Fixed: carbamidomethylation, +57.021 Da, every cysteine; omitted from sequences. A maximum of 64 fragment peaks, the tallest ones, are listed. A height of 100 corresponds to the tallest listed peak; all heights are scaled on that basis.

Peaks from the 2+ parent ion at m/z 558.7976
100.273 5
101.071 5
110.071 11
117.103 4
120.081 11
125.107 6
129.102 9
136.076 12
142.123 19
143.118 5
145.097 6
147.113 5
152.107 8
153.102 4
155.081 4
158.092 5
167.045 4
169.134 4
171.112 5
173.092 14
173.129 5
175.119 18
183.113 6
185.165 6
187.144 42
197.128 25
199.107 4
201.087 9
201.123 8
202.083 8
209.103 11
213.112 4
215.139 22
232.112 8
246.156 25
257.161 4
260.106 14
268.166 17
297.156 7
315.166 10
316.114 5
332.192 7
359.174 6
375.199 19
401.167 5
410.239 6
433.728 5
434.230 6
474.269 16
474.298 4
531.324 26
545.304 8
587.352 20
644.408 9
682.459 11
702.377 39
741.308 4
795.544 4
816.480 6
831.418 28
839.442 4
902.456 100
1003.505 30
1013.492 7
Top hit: LTAEDLVEAR
Confidence: 0.99
PTMs: none
Elemental formula: C47H81N13O18
Calculated mass: 1115.5823 Da
Bonds covered: 9 of 9
Neutral mass: 1115.581 Da
Peaks accounted for:
- 902.46: y8
- 187.14: a2
- 702.38: y6
- 1003.51: y9
- 831.42: y7
- 197.13: b2-H2O
- 246.16: y2
- 215.14: b2
- 587.35: y5
- 375.20: y3
- 175.12: y1
- 268.17: b3-H2O
- 474.27: y4
- 173.09: internal-TA
- 201.09: internal-AE
- 145.10: internal-TA-CO
- 316.11: internal-AED
- 158.09: y1-NH3
- 155.08: internal-TA-H2O

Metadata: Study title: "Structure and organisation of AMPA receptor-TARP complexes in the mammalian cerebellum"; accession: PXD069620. Species of origin: Sus scrofa domesticus. Proteins were cut into peptides with trypsin. Setup: Q Exactive Plus, HCD.